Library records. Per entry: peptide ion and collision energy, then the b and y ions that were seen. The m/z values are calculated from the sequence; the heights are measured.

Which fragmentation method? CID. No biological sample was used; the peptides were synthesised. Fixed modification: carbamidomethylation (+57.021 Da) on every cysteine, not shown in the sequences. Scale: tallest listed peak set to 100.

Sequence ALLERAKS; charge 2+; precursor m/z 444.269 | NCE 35
185.128 56 b2
234.145 4 y2
295.666 1 y5++
298.213 12 b3
305.182 3 y3
352.208 98 y6++
391.748 34 b7++
408.751 34 y7++
427.255 17 b4
461.283 17 y4
583.356 8 b5
590.326 46 y5
654.393 19 b6
703.410 100 y6
782.488 6 b7

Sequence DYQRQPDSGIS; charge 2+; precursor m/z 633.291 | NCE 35
494.246 3 y9++
524.228 8 b9++
563.257 8 b4
575.267 19 y6
580.770 100 b10++
691.316 23 b5
703.326 4 y7
859.427 5 y8
903.396 3 b7
987.485 2 y9
990.428 4 b8
1047.449 8 b9

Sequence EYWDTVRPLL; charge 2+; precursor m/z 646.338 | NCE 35
245.186 3 y2
293.113 7 b2
342.239 64 y3
479.193 4 b3
498.340 100 y4
500.285 12 y8++
524.248 2 b8++
580.790 20 b9++
581.816 2 y9++
594.219 5 b4
597.408 33 y5
695.267 8 b5
698.456 23 y6
794.336 13 b6
813.483 29 y7
950.437 57 b7
999.562 24 y8
1160.573 1 b9

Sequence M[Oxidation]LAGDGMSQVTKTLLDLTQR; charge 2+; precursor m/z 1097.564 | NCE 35
389.185 2 b4
404.225 5 y3
504.212 7 b5
517.309 57 y4
561.234 2 b6
594.851 1 y10++
618.292 2 b12++
632.336 22 y5
644.385 2 y11++
668.815 2 b13++
692.274 4 b7
708.414 2 y12++
725.357 2 b14++
745.420 14 y6
751.930 6 y13++
779.306 3 b8
781.899 2 b15++
817.451 6 y14++
839.413 2 b16++
845.961 100 y15++
858.504 20 y7
895.955 2 b17++
903.475 9 y16++
907.365 3 b9
931.986 22 y17++
946.479 6 b18++
959.552 55 y8
967.504 40 y18++
1006.433 10 b10
1010.508 5 b19++
1024.046 9 y19++
1087.647 12 y9
1107.481 3 b11
1188.695 36 y10
1235.576 6 b12
1287.763 18 y11
1336.624 4 b13
1415.822 10 y12
1449.708 6 b14
1502.854 18 y13
1562.792 6 b15
1633.894 3 y14
1677.819 26 b16
1690.916 20 y15
1790.903 2 b17
1862.964 3 y17
1891.950 1 b18

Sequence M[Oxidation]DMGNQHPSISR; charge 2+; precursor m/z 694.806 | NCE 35
262.151 6 y2
263.070 4 b2
375.235 3 y3
394.110 6 b3
451.132 1 b4
462.267 6 y4
498.254 5 y9++
559.320 100 y5
564.234 87 b10++
565.174 14 b5
621.288 2 y11++
824.437 8 y7
830.292 50 b7
927.345 2 b8
938.480 4 y8
995.502 13 y9
1014.377 2 b9
1126.542 2 y10
1127.461 8 b10
1214.493 3 b11

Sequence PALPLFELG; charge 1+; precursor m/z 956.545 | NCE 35
379.234 3 b4
465.234 2 y4
492.318 9 b5
639.386 33 b6
675.371 89 y6
768.429 81 b7
788.455 21 y7
881.513 100 b8

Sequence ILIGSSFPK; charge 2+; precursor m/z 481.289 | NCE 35
227.175 40 b2
244.166 9 y2
340.259 8 b3
368.205 10 y7++
391.234 2 y3
397.281 2 b4
424.747 2 y8++
565.298 5 y5
622.320 36 y6
718.413 12 b7
735.404 100 y7
848.488 4 y8

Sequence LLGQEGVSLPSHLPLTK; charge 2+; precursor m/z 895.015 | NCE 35
361.245 3 y3
412.255 4 b4
458.297 95 y4
541.298 7 b5
571.381 16 y5
596.358 2 y11++
598.320 2 b6
609.828 1 b12++
624.869 3 y12++
666.370 2 b13++
689.390 4 y13++
697.388 10 b7
708.440 11 y6
714.896 1 b14++
753.420 4 y14++
771.438 2 b15++
781.930 62 y15++
784.420 8 b8
795.472 8 y7
821.962 7 b16++
838.473 10 y16++
897.504 1 b9
994.557 2 b10
1005.609 30 y9
1092.641 100 y10
1191.710 12 y11
1218.648 14 b12
1248.731 40 y12
1331.732 69 b13
1377.774 15 y13
1541.869 6 b15
1562.854 4 y15
1642.916 2 b16

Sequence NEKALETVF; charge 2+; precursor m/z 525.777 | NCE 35
166.086 21 y1
244.093 5 b2
265.155 7 y2
366.202 11 y3
372.188 6 b3
393.703 10 b7++
443.225 100 b4
495.245 17 y4
556.309 21 b5
608.329 2 y5
679.366 1 y6
685.352 28 b6
786.399 28 b7
807.461 10 y7
885.468 76 b8

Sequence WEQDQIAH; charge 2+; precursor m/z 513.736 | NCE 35
156.077 8 y1
227.114 22 y2
292.145 8 y5++
316.129 45 b2
340.198 25 y3
356.175 5 y6++
420.696 3 y7++
444.188 12 b3
468.257 15 y4
559.215 10 b4
583.283 50 y5
687.273 13 b5
711.342 100 y6
800.357 5 b6
840.385 13 y7
871.394 8 b7

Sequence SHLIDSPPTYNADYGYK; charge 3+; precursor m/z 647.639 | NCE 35
225.098 32 b2
226.137 6 b4++
310.176 6 y2
338.182 32 b3
367.198 26 y3
375.693 17 b7++
415.688 11 y7++
424.219 11 b8++
451.266 15 b4
474.743 21 b9++
497.219 25 y8++
530.261 77 y4
547.743 100 y9++
556.275 32 b10++
566.293 36 b5
596.269 19 y10++
613.296 51 b11++
653.325 45 b6
688.312 13 y12++
706.328 9 b13++
716.325 53 y6
745.825 8 y13++
750.378 11 b7
787.860 15 b14++
816.370 9 b15++
830.368 89 y7
897.902 26 b16++
948.479 17 b9
993.431 17 y8
1094.479 11 y9
1111.542 6 b10
1191.532 15 y10